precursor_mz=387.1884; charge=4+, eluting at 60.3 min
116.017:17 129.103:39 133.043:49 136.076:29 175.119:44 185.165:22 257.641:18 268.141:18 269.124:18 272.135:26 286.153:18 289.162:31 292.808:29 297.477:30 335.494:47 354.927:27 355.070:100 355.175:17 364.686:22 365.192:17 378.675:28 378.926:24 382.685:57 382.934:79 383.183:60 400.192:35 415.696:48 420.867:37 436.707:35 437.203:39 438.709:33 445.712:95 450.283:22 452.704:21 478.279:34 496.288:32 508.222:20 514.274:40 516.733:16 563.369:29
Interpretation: not identified
Neutral mass: 1544.724 Da

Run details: The study's record names Homo sapiens and Mus musculus. The protein sample was treated with trypsin for digestion. Instrument of acquisition: Q Exactive.